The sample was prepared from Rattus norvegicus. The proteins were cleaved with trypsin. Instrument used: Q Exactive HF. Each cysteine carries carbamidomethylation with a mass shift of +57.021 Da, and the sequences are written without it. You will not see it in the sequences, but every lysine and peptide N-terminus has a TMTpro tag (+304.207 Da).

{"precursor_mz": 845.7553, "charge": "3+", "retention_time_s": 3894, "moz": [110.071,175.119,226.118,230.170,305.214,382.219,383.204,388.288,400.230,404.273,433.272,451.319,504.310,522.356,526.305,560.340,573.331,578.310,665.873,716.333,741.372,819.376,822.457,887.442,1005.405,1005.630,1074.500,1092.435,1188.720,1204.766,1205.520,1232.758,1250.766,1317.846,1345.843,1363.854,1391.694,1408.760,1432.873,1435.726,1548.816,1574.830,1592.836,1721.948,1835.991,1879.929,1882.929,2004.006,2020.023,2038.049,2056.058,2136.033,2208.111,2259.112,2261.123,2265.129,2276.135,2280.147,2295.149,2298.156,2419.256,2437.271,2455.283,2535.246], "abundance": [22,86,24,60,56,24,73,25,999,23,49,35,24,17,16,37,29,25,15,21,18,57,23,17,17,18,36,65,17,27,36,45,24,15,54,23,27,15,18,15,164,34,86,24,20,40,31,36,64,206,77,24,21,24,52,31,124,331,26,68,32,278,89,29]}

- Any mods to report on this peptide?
  The answer is yes: phosphorylation on S3.

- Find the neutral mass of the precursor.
  The calculation (m/z − 1.00728) × 3 returns 2534.244 Da.

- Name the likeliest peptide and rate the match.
  QAS(ph)KNLLSCENSDPGAR
P(correct): 0.99
Close rivals: none close

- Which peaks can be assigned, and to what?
  400.23	y4
2038.05	b13-98
175.12	y1
383.20	y4-17
1092.44	y10
305.21	intact tag
1345.84	b7-98
433.27	b1
1232.76	b6-98
560.34	b5-98^2
1205.52	y11
573.33	b3-98
2535.25	prec
504.31	b2
2136.03	b13
1721.95	b10-98
382.22	y4-18
226.12	PGA internal
716.33	y7
1835.99	b11-98
1432.87	b8-98
1005.63	b4-98
1005.41	y9
665.87	b6^2